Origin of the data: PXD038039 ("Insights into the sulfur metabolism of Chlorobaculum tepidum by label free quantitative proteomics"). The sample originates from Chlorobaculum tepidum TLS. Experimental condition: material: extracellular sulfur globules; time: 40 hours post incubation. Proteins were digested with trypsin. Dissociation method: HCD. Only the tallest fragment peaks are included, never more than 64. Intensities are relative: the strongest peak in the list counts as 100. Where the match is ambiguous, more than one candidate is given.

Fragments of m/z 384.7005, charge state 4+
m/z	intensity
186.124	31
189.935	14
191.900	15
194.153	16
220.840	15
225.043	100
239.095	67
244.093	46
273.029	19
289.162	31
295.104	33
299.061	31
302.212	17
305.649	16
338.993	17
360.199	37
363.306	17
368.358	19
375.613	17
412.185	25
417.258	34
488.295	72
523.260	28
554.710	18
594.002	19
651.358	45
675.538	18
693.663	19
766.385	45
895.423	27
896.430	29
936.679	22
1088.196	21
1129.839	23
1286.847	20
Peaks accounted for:
- y3 +NRK, 417.258
- y4 +A, 488.295
- y5 +Y, 651.358
- y6 +D, 766.385
- y7 +E, 895.423
- y7 M+1, 896.430
Top candidate: IGKDQVEDYANRK
Probability: 90%
Other candidates: n/a
Mass error: -0.7 ppm
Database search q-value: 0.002
Protein match: Methionine synthase (metH, Q8KBD1)
Position in protein: 1196-1208
Neutral mass: 1534.773 Da
Residues the ladder does not order: I1-V6, N11-K13